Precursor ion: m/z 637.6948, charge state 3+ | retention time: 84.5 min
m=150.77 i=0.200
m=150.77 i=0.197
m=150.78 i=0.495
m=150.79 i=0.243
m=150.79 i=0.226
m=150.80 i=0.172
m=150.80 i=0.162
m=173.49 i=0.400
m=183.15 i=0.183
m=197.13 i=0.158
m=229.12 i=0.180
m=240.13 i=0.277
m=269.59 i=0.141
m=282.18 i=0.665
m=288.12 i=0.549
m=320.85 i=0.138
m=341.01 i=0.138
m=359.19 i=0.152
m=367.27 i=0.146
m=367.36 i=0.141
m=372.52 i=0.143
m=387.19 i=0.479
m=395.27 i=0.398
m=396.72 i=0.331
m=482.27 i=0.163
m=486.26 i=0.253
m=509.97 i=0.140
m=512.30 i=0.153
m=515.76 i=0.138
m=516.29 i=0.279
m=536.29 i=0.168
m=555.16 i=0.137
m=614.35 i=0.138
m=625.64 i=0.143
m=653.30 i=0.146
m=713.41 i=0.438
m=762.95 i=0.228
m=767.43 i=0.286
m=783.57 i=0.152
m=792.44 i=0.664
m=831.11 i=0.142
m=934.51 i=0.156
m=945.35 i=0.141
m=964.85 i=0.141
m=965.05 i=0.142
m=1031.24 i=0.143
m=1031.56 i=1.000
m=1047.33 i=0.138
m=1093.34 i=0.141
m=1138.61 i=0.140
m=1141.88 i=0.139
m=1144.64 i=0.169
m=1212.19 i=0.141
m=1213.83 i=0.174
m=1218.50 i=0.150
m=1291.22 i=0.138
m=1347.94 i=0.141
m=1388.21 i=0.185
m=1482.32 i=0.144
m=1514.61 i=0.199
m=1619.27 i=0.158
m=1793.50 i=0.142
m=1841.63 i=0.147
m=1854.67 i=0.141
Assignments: 240.13 internal PAA; 282.18 internal PLA; 288.12 b3; 359.19 a4; 387.19 b4; 395.27 internal PLAI; 396.72 y8++; 482.27 y4; 486.26 b5; 516.29 y11++; 536.29 y5-NH3; 713.41 y15++; 762.95 y16++; 767.43 b8; 792.44 y8; 934.51 y10; 1031.56 y11; 1144.64 y12
Leading candidate: TGEVVPLAIPAAPAAAPTHK
Est. probability: 90%
Lower-ranked matches: -
Chemical formula: C87H143N23O25 | Precursor mass error: +0.0 ppm | Share of listed intensity explained: 46% | Bonds covered: 8 of 19 | Source protein: tRNA (guanine-N(7)-)-methyltransferase non-catalytic subunit (CHLRE_08g374800v5, A0A2K3DHL4) | Location: 57-76 | Taxon: Chlamydomonas reinhardtii

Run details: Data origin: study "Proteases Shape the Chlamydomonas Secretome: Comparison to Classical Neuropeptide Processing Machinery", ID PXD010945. The analysed material came from Chlamydomonas reinhardtii. Soluble mating secretome separated by SDS-PAGE, gel slices in-gel digested with trypsin; nanoUPLC C18 reversed-phase, 3-35% acetonitrile gradient, Orbitrap Fusion DDA; Mascot search. Experimental condition: material: soluble secretome of mating gametes; extract: SDS-PAGE gel slice, tryptic digest. Peptides were produced with trypsin as the protease. Instrument used: Orbitrap Fusion.